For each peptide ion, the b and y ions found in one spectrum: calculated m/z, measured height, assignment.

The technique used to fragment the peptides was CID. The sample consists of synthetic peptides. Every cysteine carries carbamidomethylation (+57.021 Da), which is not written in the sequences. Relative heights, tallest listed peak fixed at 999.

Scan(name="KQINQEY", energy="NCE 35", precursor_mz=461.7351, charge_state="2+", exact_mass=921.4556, ions=[(182.08,509,"y1"),(242.65,30,"b4++"),(257.16,30,"b2"),(306.68,20,"b5++"),(311.12,80,"y2"),(370.24,529,"b3"),(371.20,410,"b6++"),(439.18,200,"y3"),(484.29,80,"b4"),(553.23,400,"y4"),(612.35,220,"b5"),(666.31,60,"y5"),(741.39,999,"b6")])

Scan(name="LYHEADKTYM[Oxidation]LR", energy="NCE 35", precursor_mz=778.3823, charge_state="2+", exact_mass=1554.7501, ions=[(414.21,154,"b3"),(507.26,26,"y8++"),(543.26,154,"b4"),(571.78,26,"y9++"),(598.30,77,"y4"),(614.29,128,"b5"),(640.31,999,"y10++"),(699.35,154,"y5"),(721.84,77,"y11++"),(729.32,384,"b6"),(827.44,307,"y6"),(857.42,77,"b7"),(942.47,154,"y7"),(958.46,26,"b8"),(1013.51,230,"y8"),(1142.55,179,"y9"),(1279.61,26,"y10")])

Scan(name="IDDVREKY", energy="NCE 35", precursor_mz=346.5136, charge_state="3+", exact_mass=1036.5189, ions=[(182.08,60,"y1"),(229.12,84,"b2"),(310.18,24,"y2"),(405.21,132,"y6++"),(428.73,48,"b7++"),(439.22,60,"y3"),(462.72,999,"y7++")])

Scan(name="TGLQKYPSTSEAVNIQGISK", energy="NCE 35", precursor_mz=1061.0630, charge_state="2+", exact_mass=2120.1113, ions=[(400.22,50,"b4"),(404.25,20,"y4"),(528.31,90,"b5"),(529.80,20,"y10++"),(532.31,30,"y5"),(573.31,20,"y11++"),(596.80,20,"b11++"),(645.39,20,"y6"),(667.35,20,"y13++"),(681.85,20,"b13++"),(691.38,420,"b6"),(715.88,20,"y14++"),(738.87,10,"b14++"),(759.44,140,"y7"),(788.43,40,"b7"),(795.41,30,"b15++"),(797.41,50,"y15++"),(858.50,70,"y8"),(859.44,50,"b16++"),(861.46,110,"y16++"),(875.46,30,"b8"),(887.95,30,"b17++"),(925.49,40,"y17++"),(929.54,100,"y9"),(944.49,20,"b18++"),(976.51,30,"b9"),(982.03,30,"y18++"),(988.01,50,"b19++"),(1010.54,30,"y19++"),(1145.62,30,"y11"),(1192.58,40,"b11"),(1246.66,60,"y12"),(1263.62,30,"b12"),(1333.70,70,"y13"),(1362.69,90,"b13"),(1430.75,999,"y14"),(1476.73,20,"b14"),(1589.82,40,"b15"),(1593.81,310,"y15"),(1717.88,40,"b16"),(1721.91,30,"y16"),(1774.90,10,"b17"),(1887.98,20,"b18"),(1975.01,10,"b19")])

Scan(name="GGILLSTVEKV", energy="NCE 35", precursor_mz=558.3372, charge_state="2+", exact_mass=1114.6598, ions=[(228.13,197,"b3"),(246.18,182,"y2"),(341.22,348,"b4"),(375.22,136,"y3"),(444.77,61,"y8++"),(454.30,999,"b5"),(474.29,121,"y4"),(499.80,741,"b10++"),(501.32,121,"y9++"),(529.83,197,"y10++"),(541.33,484,"b6"),(575.34,197,"y5"),(642.38,76,"b7"),(662.37,923,"y6"),(741.45,136,"b8"),(775.46,575,"y7"),(870.49,484,"b9"),(888.54,288,"y8"),(998.59,454,"b10")])

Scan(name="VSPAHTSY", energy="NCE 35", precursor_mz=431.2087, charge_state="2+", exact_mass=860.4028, ions=[(182.08,30,"y1"),(187.11,250,"b2"),(338.16,999,"y6++"),(370.16,10,"y3"),(381.67,30,"y7++"),(492.26,10,"b5"),(675.31,729,"y6"),(680.34,30,"b7"),(762.34,40,"y7")])

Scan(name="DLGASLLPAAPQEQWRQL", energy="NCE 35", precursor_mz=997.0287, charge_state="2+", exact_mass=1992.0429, ions=[(416.26,20,"y3"),(444.21,10,"b5"),(557.29,80,"b6"),(602.34,30,"y4"),(662.34,40,"y11++"),(670.38,310,"b7"),(718.89,30,"y12++"),(730.40,30,"y5"),(767.43,10,"b8"),(818.94,30,"y14++"),(838.47,60,"b9"),(854.46,10,"y15++"),(859.44,30,"y6"),(867.45,20,"b16++"),(882.97,40,"y16++"),(909.50,140,"b10"),(931.48,60,"b17++"),(939.52,50,"y17++"),(987.50,10,"y7"),(1084.55,360,"y8"),(1134.62,10,"b12"),(1155.59,120,"y9"),(1226.63,20,"y10"),(1263.66,10,"b13"),(1323.68,999,"y11"),(1391.72,10,"b14"),(1436.76,90,"y12"),(1577.80,20,"b15")])

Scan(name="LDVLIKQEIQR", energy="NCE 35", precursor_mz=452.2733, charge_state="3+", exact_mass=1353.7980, ions=[(229.12,170,"b2"),(303.18,30,"y2"),(328.19,100,"b3"),(337.19,20,"y5++"),(401.23,110,"y6++"),(405.76,20,"b7++"),(416.26,30,"y3"),(441.27,50,"b4"),(457.77,110,"y7++"),(470.28,20,"b8++"),(514.32,480,"y8++"),(526.82,10,"b9++"),(545.30,40,"y4"),(554.35,40,"b5"),(563.85,999,"y9++"),(621.36,210,"y10++"),(673.36,60,"y5")])

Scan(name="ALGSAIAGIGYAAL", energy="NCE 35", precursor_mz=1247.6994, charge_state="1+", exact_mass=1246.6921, ions=[(494.26,10,"y5"),(513.30,40,"b6"),(584.34,40,"b7"),(607.34,20,"y6"),(641.36,160,"b8"),(664.37,160,"y7"),(735.40,310,"y8"),(754.45,360,"b9"),(811.47,120,"b10"),(848.49,100,"y9"),(919.52,30,"y10"),(974.53,390,"b11"),(1045.57,779,"b12"),(1063.58,80,"y12"),(1116.60,999,"b13")])

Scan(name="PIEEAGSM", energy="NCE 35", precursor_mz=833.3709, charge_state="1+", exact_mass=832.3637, ions=[(294.11,41,"y3"),(340.19,381,"b3"),(365.15,93,"y4"),(469.23,659,"b4"),(494.19,165,"y5"),(540.27,999,"b5"),(597.29,443,"b6"),(623.23,247,"y6"),(684.32,855,"b7"),(736.32,21,"y7")])

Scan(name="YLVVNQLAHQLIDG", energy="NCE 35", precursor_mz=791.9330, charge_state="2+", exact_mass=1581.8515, ions=[(277.15,20,"b2"),(304.15,30,"y3"),(376.22,30,"b3"),(475.29,20,"b4"),(545.29,20,"y5"),(583.82,190,"b10++"),(589.33,20,"b5"),(640.36,999,"b11++"),(682.35,120,"y6"),(696.90,749,"b12++"),(710.40,30,"y13++"),(717.39,30,"b6"),(753.39,30,"y7"),(754.42,529,"b13++"),(830.48,20,"b7"),(866.47,20,"y8"),(901.51,40,"b8"),(994.53,20,"y9"),(1038.57,30,"b9"),(1108.57,40,"y10"),(1166.63,50,"b10"),(1207.64,40,"y11"),(1279.72,240,"b11"),(1306.71,10,"y12"),(1392.80,20,"b12")])

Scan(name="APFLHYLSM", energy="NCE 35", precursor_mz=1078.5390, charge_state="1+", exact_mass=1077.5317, ions=[(513.24,20,"y4"),(566.31,230,"b5"),(650.30,150,"y5"),(729.37,609,"b6"),(763.38,130,"y6"),(842.46,999,"b7"),(910.45,70,"y7"),(929.49,490,"b8"),(1007.50,30,"y8")])